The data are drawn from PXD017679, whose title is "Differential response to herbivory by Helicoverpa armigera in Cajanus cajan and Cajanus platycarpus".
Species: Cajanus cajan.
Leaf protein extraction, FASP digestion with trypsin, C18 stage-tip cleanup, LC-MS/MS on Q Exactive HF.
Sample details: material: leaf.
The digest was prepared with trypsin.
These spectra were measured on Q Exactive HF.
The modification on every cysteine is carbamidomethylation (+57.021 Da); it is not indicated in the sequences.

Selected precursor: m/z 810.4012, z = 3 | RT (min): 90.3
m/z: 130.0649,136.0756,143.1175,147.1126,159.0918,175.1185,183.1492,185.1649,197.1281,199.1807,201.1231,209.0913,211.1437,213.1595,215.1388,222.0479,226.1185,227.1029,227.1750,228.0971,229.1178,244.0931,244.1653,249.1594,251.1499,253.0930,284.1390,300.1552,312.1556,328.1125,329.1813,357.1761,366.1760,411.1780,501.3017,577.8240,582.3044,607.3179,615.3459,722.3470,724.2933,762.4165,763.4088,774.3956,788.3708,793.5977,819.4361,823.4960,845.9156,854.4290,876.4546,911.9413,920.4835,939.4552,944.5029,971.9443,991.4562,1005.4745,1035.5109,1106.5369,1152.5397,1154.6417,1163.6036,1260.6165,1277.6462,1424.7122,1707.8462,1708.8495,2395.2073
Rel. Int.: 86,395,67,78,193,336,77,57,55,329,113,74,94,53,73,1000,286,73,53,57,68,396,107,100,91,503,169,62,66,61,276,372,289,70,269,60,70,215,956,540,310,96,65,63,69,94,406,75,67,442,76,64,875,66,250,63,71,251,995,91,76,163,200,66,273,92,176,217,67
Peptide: GADILHDPWFNKDTGFPLTER, probability 99%
Precursor error: +0.3 ppm; Explained intensity: 69%; Cleavages seen: 13 of 20; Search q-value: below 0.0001
Identified fragments: {"y1": 175.1185, "y5": 615.3459, "y6": 762.4165, "y7": 819.4361, "y8": 920.4835, "y9": 1035.5109, "y10": 1163.6036, "y10++": 582.3044, "y11": 1277.6462, "y12": 1424.7122, "y14": 1707.8462, "y14++": 854.4290, "y15++": 911.9413, "b3": 244.0931, "b4": 357.1761, "b6": 607.3179, "b7": 722.3470, "b9": 1005.4745, "b10": 1152.5397, "y11-NH3": 1260.6165, "y14-NH3++": 845.9156, "a4": 329.1813, "int(PL-CO)": 183.1492, "int(LT-H2O)": 197.1281, "int(IL-CO)": 199.1807, "int(DI-CO)": 201.1231, "int(PL)": 211.1437, "int(LT)": 215.1388, "int(IL)": 227.1750, "int(DI)": 229.1178, "int(LH)": 251.1499, "int(HD)": 253.0930, "int(PW)": 284.1390, "int(ADI)": 300.1552, "int(LHD)": 366.1760, "int(PWFNKD)": 788.3708, "imm W": 159.0918, "y14 13C": 1708.8495}